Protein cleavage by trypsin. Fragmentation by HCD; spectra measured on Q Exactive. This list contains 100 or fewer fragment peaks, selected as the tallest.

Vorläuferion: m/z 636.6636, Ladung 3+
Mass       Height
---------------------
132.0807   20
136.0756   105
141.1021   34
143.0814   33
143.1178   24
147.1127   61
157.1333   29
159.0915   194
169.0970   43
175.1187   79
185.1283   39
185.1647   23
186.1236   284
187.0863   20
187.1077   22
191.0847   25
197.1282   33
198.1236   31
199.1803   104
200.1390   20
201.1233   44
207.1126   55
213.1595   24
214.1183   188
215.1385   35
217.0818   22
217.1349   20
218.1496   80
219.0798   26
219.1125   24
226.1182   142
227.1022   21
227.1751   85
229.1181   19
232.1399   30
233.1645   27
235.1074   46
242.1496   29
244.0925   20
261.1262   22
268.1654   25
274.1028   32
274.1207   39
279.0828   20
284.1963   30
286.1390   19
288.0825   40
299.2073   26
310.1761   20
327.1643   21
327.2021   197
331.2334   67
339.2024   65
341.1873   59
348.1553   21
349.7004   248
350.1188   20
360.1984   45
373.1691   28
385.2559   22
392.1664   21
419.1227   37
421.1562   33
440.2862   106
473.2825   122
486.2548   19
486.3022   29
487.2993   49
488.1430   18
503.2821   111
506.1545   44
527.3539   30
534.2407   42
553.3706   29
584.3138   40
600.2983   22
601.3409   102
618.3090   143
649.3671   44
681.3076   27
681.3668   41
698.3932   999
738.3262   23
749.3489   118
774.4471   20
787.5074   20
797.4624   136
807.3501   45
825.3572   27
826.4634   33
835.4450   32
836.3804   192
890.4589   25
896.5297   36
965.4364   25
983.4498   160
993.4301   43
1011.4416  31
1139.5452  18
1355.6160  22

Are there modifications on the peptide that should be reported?
No modifications to list.

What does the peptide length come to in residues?
18 amino acid residues.

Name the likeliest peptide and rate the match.
- NVLIITDGVFSMDGDIAK [99%]

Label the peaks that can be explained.
147.1127 = y1, 218.1496 = y2, 331.2334 = y3, 503.2821 = y5, 618.3090 = y6, 749.3489 = y7, 836.3804 = y8, 983.4498 = y9, 1139.5452 = y11, 1355.6160 = y13, 214.1183 = b2, 327.2021 = b3, 440.2862 = b4, 553.3706 = b5, 826.4634 = b8, 200.1390 = y2-H2O, 201.1233 = y2-NH3, 486.2548 = y5-NH3, 600.2983 = y6-H2O, 965.4364 = y9-H2O, 310.1761 = b3-NH3, 186.1236 = a2, 299.2073 = a3, 274.1028 = int TDG, 286.1390 = int GDI, 288.0825 = int DGD, 373.1691 = int TDGV, 419.1227 = int MDGD

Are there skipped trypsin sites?
The peptide contains none.

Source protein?
8-amino-7-ketopelargonate synthase (SAMN05660923_01919, A0A1H2ZYZ6, Tepidimicrobium xylanilyticum), residues 174 to 191.